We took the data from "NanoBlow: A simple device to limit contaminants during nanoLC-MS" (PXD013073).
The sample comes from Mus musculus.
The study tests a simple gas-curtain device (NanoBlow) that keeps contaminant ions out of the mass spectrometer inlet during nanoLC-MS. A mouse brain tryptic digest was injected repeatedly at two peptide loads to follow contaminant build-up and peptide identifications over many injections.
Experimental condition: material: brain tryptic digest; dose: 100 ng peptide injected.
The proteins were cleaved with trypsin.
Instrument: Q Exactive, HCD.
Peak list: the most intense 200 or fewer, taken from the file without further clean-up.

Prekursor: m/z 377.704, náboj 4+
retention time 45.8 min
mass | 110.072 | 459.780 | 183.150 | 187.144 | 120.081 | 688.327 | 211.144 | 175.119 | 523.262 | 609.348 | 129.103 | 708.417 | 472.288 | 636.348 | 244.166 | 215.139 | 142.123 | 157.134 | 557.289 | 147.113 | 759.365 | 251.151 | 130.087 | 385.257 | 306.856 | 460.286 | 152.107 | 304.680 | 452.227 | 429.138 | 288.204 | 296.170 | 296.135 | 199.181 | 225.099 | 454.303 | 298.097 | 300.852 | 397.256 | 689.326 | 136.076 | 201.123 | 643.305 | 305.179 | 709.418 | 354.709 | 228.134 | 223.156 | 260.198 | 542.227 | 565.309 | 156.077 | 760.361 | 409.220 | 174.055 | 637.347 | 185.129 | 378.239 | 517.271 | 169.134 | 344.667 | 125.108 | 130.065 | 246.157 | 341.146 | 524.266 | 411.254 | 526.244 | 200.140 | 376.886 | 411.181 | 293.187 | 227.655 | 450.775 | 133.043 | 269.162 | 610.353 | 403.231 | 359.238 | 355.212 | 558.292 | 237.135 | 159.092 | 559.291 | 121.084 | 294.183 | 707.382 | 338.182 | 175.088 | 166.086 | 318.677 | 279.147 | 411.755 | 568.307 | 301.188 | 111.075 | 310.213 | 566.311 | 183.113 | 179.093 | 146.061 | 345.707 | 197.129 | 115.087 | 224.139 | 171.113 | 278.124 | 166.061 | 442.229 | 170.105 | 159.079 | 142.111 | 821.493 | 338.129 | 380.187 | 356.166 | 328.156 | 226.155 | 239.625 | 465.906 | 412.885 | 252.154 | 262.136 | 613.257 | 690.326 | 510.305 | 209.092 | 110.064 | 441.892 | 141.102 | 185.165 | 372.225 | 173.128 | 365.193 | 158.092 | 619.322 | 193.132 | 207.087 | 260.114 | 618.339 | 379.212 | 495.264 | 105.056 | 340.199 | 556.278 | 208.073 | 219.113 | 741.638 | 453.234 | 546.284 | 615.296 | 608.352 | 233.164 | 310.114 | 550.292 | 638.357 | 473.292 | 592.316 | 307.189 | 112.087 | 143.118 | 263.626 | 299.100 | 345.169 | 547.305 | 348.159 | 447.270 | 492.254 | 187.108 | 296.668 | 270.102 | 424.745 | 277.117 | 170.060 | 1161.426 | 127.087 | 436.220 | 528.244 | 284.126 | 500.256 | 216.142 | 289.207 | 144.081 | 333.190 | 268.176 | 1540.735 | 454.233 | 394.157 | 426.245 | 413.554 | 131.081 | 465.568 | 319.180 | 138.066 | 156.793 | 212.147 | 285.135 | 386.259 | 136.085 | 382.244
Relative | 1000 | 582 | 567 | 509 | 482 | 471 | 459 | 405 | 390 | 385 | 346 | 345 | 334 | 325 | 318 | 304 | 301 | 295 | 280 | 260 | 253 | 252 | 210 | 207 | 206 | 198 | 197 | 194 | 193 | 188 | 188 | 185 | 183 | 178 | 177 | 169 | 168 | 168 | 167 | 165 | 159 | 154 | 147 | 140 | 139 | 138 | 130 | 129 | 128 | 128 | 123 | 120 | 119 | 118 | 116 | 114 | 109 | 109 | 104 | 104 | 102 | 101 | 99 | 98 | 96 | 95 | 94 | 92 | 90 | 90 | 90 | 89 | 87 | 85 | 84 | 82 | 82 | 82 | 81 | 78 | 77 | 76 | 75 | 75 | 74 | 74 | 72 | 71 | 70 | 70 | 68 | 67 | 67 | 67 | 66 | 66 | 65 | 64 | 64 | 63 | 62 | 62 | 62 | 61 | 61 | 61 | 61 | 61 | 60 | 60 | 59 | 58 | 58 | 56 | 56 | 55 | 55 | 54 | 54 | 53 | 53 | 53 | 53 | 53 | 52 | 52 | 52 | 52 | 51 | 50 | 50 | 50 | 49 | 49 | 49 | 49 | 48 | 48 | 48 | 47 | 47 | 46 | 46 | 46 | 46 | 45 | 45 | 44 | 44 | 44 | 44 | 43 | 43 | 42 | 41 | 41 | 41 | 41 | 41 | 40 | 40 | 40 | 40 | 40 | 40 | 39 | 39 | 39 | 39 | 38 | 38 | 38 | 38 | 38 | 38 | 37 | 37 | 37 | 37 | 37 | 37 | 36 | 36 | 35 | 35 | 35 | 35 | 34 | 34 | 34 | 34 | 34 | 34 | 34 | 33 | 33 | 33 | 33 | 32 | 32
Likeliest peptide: LASHLNLAMC[Carbamidomethyl]HLK
Posterior probability: 99%
Molecular formula: C65H110N20O17S2 | Bonds covered: 10 of 12 | Protein match: Peptidyl-prolyl cis-trans isomerase FKBP4 (Fkbp4, P30416) | Species: Mus musculus | Observed mass: 1506.787 Da | Order taken from the database: L1-A2, L5-N6
Peaks accounted for: y1+ (147.113), y2+ (260.198), y3+ (397.256), y4+ (557.289), y4++ (279.147), y5+ (688.327), y5++ (344.667), y6+ (759.365), y6++ (380.187), y9++ (550.292), y10+++ (412.885), y11+++ (441.892), b2+ (185.129), b4+ (409.220), b6+ (636.348), b6++ (318.677), b10++ (556.278), y1-H2O+ (129.103), y1-NH3+ (130.087), b6-H2O+ (618.339), b6-NH3+ (619.322), a2+ (157.134), a3+ (244.166), a6+ (608.352), internal-ASH-H2O (278.124), internal-ASH (296.135), internal-SHL (338.182), internal-HLN (365.193), internal-C[Carbamidomethyl]HL (411.181), internal-MC[Carbamidomethyl]H (429.138), internal-SHLN (452.227), imm(H) (110.072), imm(C(cam)) (133.043), imm(H) 13C (111.075), b6++ 13C (319.180), y5++ 13C (345.169), y11+++ 13C (442.229), internal-SHLN 13C (453.234), y4+ 13C (558.292), b6+ 13C (637.347), y5+ 13C (689.326), y5+ 13C2 (690.326)